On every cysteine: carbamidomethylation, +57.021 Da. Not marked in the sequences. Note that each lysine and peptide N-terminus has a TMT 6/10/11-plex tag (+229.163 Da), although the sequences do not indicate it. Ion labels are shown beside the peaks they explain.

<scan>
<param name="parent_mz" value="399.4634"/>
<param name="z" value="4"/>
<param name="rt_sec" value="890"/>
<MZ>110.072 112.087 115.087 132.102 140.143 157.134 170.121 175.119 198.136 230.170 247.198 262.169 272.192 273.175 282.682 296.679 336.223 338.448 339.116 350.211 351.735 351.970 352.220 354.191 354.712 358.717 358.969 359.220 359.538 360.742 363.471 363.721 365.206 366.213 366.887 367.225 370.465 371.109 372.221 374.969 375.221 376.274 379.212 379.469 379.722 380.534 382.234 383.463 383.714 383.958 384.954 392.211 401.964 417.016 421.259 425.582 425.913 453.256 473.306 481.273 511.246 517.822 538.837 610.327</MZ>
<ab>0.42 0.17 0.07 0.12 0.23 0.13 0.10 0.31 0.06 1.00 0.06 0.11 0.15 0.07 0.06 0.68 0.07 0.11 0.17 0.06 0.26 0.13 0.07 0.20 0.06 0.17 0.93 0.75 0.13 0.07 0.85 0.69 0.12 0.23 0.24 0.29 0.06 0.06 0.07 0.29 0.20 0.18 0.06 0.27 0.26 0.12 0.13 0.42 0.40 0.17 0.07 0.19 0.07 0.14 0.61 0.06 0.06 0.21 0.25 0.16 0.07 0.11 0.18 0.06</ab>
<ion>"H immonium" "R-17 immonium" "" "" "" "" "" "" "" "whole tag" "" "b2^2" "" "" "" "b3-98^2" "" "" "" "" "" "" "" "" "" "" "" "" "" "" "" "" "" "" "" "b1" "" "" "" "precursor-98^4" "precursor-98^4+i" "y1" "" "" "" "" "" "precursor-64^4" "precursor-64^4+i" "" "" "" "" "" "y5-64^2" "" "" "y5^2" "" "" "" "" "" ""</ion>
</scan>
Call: HRS(ph)PM(ox)REK - 0.98
PTMs: phosphorylation on S3 and oxidation on M5
Formula: C58[13C]8H114N19[15N]2O20PS
Calculated mass: 1593.8216 Da
Error: +1.8 ppm
Cleavages seen: 4 of 7
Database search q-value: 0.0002
Protein: Zinc finger CCCH domain-containing protein 13 (Zc3h13, E9Q784)
Protein positions: 390-397
Taxon: Mus musculus
Precursor neutral mass: 1593.824 Da
Order not fixed by the main ion series: P4-E7

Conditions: The sample analysed here came from Mus musculus. Conditions of this sample: material: liver; extract: phosphopeptides (IMAC enrichment). Digested with trypsin. Instrument = Q Exactive Plus; fragmentation = HCD.